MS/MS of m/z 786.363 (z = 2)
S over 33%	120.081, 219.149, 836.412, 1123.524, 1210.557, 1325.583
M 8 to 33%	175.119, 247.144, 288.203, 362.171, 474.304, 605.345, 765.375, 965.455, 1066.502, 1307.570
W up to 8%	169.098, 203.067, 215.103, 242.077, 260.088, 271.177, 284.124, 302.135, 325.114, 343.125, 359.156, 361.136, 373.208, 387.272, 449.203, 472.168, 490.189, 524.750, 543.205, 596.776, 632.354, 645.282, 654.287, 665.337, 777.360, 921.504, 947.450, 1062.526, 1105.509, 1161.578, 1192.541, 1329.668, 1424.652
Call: FVN(deam)SGTEAC(cam)MSVLR
Confidence: near certain, 99%
Modifications: deamidation on N3 and carbamidomethylation on C9
Formula: C65H106N18O23S2
Intensity explained: 95%
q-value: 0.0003
Protein: Glutamate-1-semialdehyde 2,1-aminomutase (hemL, Q55665)
Protein positions: 119-132
Protein's organism: Synechocystis sp.
Precursor neutral mass: 1570.711 Da
Stretches of unproven order: none
Assignments:
mz,ion
120.08,F immonium
175.12,y1
203.07,int N(deam)S
215.10,int VN(deam)
219.15,a2
242.08,int N(deam)SG-H2O
247.14,b2
260.09,int N(deam)SG
271.18,y2-NH3
284.12,int VN(deam)S-H2O
288.20,y2
302.14,int VN(deam)S
359.16,int VN(deam)SG
361.14,int N(deam)SGT
362.17,b3
387.27,y3
449.20,b4
474.30,y4
524.75,y9-H2O(2+)
596.78,y11-H2O(2+)
605.35,y5
654.29,y12-H2O(2+)
765.38,y6
777.36,precursor-H2O(2+)
836.41,y7
947.45,y8-H2O
965.46,y8
1066.50,y9
1105.51,y10-H2O
1123.52,y10
1192.54,y11-H2O
1210.56,y11
1307.57,y12-H2O
1325.58,y12
1424.65,y13

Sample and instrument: The sample was sourced from Synechocystis sp. PCC 6803 substr. GT-I. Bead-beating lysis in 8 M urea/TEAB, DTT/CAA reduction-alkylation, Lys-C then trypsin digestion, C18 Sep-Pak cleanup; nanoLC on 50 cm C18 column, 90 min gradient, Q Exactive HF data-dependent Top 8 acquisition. Digested with trypsin. Which instrument and fragmentation? Q Exactive HF and HCD.